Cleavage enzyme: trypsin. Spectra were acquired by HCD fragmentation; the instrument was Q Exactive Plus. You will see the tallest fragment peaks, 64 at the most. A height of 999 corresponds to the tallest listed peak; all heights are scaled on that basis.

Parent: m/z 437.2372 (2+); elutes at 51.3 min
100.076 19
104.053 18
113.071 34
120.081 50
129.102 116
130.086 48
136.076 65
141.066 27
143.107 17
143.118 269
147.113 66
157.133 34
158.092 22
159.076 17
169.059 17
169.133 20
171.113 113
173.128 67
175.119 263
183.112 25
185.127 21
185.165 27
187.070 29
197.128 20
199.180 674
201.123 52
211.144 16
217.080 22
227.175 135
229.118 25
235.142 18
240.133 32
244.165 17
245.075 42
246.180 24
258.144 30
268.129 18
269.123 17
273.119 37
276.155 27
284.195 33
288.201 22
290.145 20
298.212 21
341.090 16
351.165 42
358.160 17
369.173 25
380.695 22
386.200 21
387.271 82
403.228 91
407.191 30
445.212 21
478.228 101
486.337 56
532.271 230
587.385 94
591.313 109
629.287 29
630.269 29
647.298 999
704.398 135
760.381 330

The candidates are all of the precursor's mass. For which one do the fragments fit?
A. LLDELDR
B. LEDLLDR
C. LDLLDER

A fits best. The b and y ions that match come to 8 for A, 6 for B and 5 for C.

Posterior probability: 0.95
Annotated peaks: 175.119 y1, 290.145 y2, 403.228 y3, 532.271 y4, 647.298 y5, 760.381 y6, 380.695 y6(2+), 227.175 b2, 158.092 y1-NH3, 273.119 y2-NH3, 386.200 y3-NH3, 629.287 y5-H2O, 630.269 y5-NH3, 199.180 a2, 201.123 LD-CO internal, 217.080 DE-CO internal, 229.118 LD internal, 245.075 DE internal, 358.160 LDE internal
Apparently also in the isolation window: AVILAMEK, 2+, precursor 437.76. Ions: 147.113 y1, 171.113 b2, 276.155 y2, 284.195 b3, 478.228 y4, 591.313 y5, 704.398 y6